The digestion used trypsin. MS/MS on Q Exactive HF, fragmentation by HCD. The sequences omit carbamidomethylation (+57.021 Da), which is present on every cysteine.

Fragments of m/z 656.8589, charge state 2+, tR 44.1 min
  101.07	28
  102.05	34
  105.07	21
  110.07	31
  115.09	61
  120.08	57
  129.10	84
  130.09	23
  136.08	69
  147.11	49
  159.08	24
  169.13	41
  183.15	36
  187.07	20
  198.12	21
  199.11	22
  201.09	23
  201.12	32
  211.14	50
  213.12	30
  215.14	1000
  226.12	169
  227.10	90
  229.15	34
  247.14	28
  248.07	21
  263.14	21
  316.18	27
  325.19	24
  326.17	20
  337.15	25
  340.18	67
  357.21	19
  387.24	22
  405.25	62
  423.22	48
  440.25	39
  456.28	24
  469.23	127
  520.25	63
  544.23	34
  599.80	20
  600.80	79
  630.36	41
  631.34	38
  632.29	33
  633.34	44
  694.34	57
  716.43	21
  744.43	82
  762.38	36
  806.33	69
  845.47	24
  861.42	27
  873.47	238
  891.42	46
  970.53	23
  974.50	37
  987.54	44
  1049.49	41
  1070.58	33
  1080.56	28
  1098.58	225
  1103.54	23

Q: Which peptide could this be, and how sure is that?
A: KLYPEIEPQPV [almost certain, 99%]

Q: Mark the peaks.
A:
  215.14 y2 +PV
  440.25 y4 +PQ
  405.25 b3 +KLY
  631.34 b5 +PE
  744.43 b6 +I
  873.47 b7 +E
  970.53 b8 +P
  1098.58 b9 +Q
  325.19 y3-H2O
  326.17 y3-NH3
  423.22 y4-NH3
  387.24 b3-H2O
  1080.56 b9-H2O
  716.43 a6
  845.47 a7
  1070.58 a9
  198.12 PQ-CO internal
  199.11 PE-CO internal
  226.12 PQ internal
  227.10 PE internal
  340.18 PEI internal
  469.23 PEIE internal
  694.34 PEIEPQ internal
  101.07 imm Q
  102.05 imm E
  136.08 imm Y

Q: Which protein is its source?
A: Late endosomal/lysosomal adaptor and MAPK and MTOR activator 5 (LOC116289328, A0A6P8HA96, Actinia tenebrosa), residues 54 to 64.

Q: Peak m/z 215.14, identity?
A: m/z 215.14 is assigned as y2, that is, the last 2 residues (PV), charge 1+.

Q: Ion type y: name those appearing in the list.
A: y2 and y4.

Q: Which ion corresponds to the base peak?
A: m/z: 215.14 | Ion: y2 | Description: the last 2 residues (PV), charge 1+